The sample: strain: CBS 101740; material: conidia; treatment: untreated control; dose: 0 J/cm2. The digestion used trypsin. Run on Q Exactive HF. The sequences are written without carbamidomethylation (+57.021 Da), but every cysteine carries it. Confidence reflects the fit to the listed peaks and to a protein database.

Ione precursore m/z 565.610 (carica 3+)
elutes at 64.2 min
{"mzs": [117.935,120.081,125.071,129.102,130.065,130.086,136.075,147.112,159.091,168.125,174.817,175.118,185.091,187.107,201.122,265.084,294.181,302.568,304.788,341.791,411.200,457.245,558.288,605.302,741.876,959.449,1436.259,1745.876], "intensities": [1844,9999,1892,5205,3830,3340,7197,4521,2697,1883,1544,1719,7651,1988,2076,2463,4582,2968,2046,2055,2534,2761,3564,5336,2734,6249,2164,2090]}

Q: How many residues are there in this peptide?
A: A total of 14 residues.

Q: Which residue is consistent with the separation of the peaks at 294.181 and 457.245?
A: The difference is 163.064, which corresponds to tyrosine (Y), residue mass 163.063.

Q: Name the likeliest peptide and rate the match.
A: DPSSVHISWQTYFK
Chance of being right: 99%

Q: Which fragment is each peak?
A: 147.11 (y1), 294.18 (y2), 457.25 (y3), 558.29 (y4), 959.45 (y7), 605.30 (y9^2), 741.88 (y12^2), 129.10 (y1-18), 130.09 (y1-17), 185.09 (a2), 187.11 (int SV), 201.12 (int IS), 411.20 (int SSVH), 120.08 (imm(F)), 136.08 (imm(Y)), 159.09 (imm(W))

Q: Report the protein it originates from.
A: 2-oxoglutarate dehydrogenase, mitochondrial (ASPBRDRAFT_43970, A0A1L9UH99), residues 93 to 106.